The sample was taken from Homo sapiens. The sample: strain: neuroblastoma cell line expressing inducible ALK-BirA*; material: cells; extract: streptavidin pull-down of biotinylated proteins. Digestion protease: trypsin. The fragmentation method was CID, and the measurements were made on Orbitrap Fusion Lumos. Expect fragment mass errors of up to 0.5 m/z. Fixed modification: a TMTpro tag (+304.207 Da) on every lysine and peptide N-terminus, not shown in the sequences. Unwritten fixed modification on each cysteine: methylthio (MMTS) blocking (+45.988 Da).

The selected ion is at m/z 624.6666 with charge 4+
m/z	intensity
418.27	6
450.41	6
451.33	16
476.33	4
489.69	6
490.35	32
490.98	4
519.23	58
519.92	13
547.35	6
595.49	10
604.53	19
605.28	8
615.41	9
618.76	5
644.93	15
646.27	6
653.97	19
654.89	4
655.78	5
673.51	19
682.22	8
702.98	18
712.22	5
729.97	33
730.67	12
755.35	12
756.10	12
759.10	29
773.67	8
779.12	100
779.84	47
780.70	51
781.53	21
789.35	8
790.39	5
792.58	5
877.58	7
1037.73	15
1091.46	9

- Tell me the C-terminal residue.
  Lysine (K).

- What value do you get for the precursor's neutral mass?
  Subtract 1.00728 from the m/z and multiply the result by 4: 2494.637 Da.

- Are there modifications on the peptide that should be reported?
  No reportable modification.

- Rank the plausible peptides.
  LEKPIVGIPGKK
Conf.: 99%

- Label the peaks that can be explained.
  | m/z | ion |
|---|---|
| 418.27 | b1 |
| 451.33 | y1 |
| 490.35 | b3 2+ |
| 519.23 | a2 |
| 547.35 | b2 |
| 595.49 | b5 2+ |
| 604.53 | y6 2+ |
| 644.93 | b6 2+ |
| 653.97 | y7 2+ |
| 673.51 | b7 2+ |
| 729.97 | b8 2+ |
| 759.10 | y9 2+ |
| 1037.73 | y4 |

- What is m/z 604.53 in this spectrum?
  Peak at m/z 604.53, assigned y6 2+: the last 6 residues (GIPGKK), charge 2+.

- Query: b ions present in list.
  b1, b2, b3, b5, b6, b7 and b8.

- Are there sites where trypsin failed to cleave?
  The enzyme failed to cut after K11, giving a count of 1.

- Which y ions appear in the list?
  y1, y4, y6, y7 and y9.